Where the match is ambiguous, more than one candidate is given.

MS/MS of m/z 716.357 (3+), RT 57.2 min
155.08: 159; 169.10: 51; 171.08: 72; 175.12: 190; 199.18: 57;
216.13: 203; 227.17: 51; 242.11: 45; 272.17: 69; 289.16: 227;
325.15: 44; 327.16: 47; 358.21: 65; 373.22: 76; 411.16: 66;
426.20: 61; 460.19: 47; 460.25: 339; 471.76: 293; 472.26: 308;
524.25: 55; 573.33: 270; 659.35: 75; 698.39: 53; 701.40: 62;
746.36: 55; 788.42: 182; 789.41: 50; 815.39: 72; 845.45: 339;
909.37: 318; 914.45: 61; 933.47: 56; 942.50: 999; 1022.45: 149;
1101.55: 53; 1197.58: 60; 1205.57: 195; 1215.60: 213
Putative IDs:
* SKSPASTSSVN[+0.9840]GTPGSQLSTPR (90%)
Modifications: deamidation on N11
Chemical formula: C87H147N27O36
Calculated monoisotopic mass: 2146.0502 Da
Explained intensity: 76%
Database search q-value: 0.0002
Organism: Mus musculus
What each peak is:
y9+	942.50
y8+	845.45
y4+	460.25
y9++ 13C	472.26
y9++	471.76
y5+	573.33
y12+	1215.60
b2+	216.13
b13+	1205.57
y1+	175.12
y7+	788.42
int. PG	155.08
y3+	373.22
b7+	659.35
b9-H2O+	815.39
y2+	272.17
y6+	701.40
b10-H2O+	914.45
y12-H2O+	1197.58
b8+	746.36
b11++	524.25
int. PA	169.10
int. PGS	242.11

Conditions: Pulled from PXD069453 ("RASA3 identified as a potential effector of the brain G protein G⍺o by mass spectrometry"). Organism(s): Mus musculus. Digestion: trypsin. Measured on Q Exactive Plus.